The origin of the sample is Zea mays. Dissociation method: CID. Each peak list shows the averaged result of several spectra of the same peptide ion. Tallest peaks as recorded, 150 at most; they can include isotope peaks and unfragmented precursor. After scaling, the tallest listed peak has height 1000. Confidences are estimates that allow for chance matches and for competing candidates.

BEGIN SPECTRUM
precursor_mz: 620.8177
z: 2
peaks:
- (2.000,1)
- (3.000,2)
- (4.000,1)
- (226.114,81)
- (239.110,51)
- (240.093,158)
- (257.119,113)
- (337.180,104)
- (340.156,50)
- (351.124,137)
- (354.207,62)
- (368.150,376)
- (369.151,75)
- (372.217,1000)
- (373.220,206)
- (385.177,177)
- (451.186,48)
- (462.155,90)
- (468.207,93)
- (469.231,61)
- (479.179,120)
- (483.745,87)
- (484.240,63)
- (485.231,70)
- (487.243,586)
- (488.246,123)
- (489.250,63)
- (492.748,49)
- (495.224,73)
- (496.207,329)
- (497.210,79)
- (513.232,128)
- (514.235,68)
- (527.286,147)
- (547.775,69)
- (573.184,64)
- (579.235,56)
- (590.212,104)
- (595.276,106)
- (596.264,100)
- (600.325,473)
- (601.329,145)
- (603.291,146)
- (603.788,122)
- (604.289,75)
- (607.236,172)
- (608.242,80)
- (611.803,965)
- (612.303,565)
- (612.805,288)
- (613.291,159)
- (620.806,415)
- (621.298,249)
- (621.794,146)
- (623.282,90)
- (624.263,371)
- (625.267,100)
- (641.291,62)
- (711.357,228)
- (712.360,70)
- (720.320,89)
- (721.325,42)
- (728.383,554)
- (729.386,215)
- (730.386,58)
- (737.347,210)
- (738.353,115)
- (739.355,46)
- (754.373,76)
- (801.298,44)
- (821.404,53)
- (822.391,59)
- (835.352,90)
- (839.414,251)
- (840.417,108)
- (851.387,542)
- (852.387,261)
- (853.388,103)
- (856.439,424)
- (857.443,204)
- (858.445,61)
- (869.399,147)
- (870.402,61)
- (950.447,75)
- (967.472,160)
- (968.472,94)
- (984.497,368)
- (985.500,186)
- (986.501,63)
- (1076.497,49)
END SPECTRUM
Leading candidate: QQQQQLDPQK
Confidence: very high, 99%
Runners-up: nothing close
Mods: none; Calculated monoisotopic mass: 1239.6208 Da; Share of listed intensity explained: 85%; Backbone bonds with an ion: 6 of 9; Order taken from the database: P8-K10
Fragment matches:
226.114	int. PQ
239.110	b2-H2O+
240.093	b2-NH3+
257.119	b2+
354.207	y3-H2O+
368.150	b3-NH3+
369.151	b3-NH3+ 13C
372.217	y3+
373.220	y3+ 13C
385.177	b3+
469.231	y4-H2O+
483.745	y8-H2O++
484.240	y8-NH3++
485.231	a4+
487.243	y4+
488.246	y4+ 13C
489.250	y4+ 13C2
492.748	y8++
495.224	b4-H2O+
496.207	b4-NH3+
497.210	b4-NH3+ 13C
513.232	b4+
514.235	b4+ 13C
547.775	y9-H2O++
600.325	y5+
601.329	y5+ 13C
611.803	prec-H2O++
612.303	prec-H2O++ 13C
612.805	prec-H2O++ 13C2
613.291	a5+
620.806	prec++
621.298	prec++ 13C
621.794	prec++ 13C2
623.282	b5-H2O+
624.263	b5-NH3+
625.267	b5-NH3+ 13C
641.291	b5+
711.357	y6-NH3+
712.360	y6-NH3+ 13C
728.383	y6+
729.386	y6+ 13C
730.386	y6+ 13C2
737.347	b6-NH3+
738.353	b6-NH3+ 13C
739.355	b6-NH3+ 13C2
754.373	b6+
839.414	y7-NH3+
840.417	y7-NH3+ 13C
851.387	b7-H2O+
852.387	b7-H2O+ 13C
853.388	b7-H2O+ 13C2
856.439	y7+
857.443	y7+ 13C
858.445	y7+ 13C2
869.399	b7+
870.402	b7+ 13C
967.472	y8-NH3+
968.472	y8-NH3+ 13C
984.497	y8+
985.500	y8+ 13C
986.501	y8+ 13C2
1076.497	b9-H2O+